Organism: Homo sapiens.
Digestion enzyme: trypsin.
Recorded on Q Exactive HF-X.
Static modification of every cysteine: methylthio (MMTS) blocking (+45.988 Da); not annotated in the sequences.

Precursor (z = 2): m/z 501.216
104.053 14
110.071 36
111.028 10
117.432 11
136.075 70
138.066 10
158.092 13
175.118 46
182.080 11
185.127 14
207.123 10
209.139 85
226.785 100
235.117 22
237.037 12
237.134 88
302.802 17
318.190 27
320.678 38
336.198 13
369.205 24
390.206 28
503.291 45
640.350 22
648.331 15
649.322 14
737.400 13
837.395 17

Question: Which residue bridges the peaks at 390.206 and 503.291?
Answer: The gap equals 113.085 and corresponds to leucine or isoleucine (L/I), which has a residue mass of 113.084.

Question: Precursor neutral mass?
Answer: From (m/z − 1.00728) × 2 we get 1000.417 Da.

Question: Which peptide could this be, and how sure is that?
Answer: DCPHISQR
ID confidence: 90%

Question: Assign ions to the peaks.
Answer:
Imm-H 110.07
y1-NH3 158.09
y1 175.12
a2 237.04
y5^2 320.68
y6^2 369.21
y3 390.21
y4 503.29
y5 640.35
y6 737.40